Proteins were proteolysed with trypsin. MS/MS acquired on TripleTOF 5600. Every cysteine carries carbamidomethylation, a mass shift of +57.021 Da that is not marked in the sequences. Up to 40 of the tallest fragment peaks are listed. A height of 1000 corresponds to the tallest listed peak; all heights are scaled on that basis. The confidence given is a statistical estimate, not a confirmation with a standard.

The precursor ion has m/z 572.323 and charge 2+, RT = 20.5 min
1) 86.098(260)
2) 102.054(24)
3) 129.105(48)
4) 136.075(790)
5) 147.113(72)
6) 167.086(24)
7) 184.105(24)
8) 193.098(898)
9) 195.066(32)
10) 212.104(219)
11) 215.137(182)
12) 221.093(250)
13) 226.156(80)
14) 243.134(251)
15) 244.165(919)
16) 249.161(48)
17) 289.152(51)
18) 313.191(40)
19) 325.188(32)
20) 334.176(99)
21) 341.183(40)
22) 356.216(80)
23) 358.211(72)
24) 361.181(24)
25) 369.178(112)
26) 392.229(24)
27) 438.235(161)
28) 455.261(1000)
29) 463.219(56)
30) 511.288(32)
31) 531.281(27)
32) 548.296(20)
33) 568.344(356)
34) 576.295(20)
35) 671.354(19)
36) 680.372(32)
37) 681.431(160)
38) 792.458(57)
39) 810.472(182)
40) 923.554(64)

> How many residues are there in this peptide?
10 amino acid residues.

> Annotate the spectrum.
147.113 y1 +K, 244.165 y2 +P, 358.211 y3 +N, 455.261 y4 +P, 568.344 y5 +I, 681.431 y6 +L, 810.472 y7 +E, 923.554 y8 +L, 221.093 b2 +GY, 334.176 b3 +L, 463.219 b4 +E, 576.295 b5 +L, 226.156 y2-H2O, 341.183 y3-NH3, 438.235 y4-NH3, 792.458 y7-H2O, 193.098 a2, 212.104 int(PN), 215.137 int(LE-CO), 243.134 int(LE), 325.188 int(IPN), 356.216 int(LEL), 86.098 Imm-L/I, 102.054 Imm-E, 136.075 Imm-Y

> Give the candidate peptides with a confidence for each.
  GYLELIPNPK (0.99)

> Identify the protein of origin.
Lengsin (LGSN, F1MZE0), residues 187 to 196.

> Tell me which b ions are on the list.
b2, b3, b4 and b5.